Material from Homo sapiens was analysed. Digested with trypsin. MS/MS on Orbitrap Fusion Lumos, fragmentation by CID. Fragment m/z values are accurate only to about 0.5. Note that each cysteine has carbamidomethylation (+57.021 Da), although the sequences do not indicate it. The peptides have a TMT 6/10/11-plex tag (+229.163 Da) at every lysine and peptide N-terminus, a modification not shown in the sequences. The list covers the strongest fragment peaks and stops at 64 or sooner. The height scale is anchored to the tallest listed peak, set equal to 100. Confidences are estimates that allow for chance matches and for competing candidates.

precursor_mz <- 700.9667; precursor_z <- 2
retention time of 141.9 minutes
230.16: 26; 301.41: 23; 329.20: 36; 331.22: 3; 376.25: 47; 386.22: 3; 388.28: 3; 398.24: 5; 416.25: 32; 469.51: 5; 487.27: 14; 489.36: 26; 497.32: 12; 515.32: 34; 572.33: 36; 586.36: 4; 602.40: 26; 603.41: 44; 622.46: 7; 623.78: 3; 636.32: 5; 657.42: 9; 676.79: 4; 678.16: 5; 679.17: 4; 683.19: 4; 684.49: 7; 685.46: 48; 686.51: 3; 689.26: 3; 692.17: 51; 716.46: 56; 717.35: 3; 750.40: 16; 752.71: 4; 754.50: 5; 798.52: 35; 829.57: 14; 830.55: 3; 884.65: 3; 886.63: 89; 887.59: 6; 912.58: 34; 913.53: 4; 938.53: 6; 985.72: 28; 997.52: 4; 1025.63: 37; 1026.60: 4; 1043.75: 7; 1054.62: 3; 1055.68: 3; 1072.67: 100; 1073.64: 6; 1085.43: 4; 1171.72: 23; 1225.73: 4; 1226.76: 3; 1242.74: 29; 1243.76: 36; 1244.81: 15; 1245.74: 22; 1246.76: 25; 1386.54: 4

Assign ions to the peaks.
y1 +K	376.25
y2 +I	489.36
y3 +N	603.41
y4 +L	716.46
y5 +I	829.57
y6 +G	886.63
y7 +V	985.72
y8 +S	1072.67
b1 +V	329.20
b2 +S	416.25
b3 +V	515.32
b4 +G	572.33
b5 +I	685.46
b6 +L	798.52
b7 +N	912.58
b8 +I	1025.63
y3-17	586.36
y8-18	1054.62
b2-18	398.24
b3-18	497.32
a1	301.41
a2	388.28
a3	487.27
a5	657.42
a7	884.65
p-18(2+)	692.17
b5+i	686.51
y4+i	717.35
y5+i	830.55
y6+i	887.59
b7+i	913.53
b8+i	1026.60
y8+i	1073.64

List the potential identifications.
VSVGILNIK
ID confidence: 0.99
Other contenders: none

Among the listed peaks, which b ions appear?
b1, b2, b3, b4, b5, b6, b7 and b8.

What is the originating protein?
Centrosomal protein of 76 kDa (CEP76, Q8TAP6), residues 241 to 249.

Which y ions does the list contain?
y1, y2, y3, y4, y5, y6, y7 and y8.

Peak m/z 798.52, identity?
The ion observed at m/z 798.52 is b6. It represents the first 6 residues (VSVGIL), charge 1+.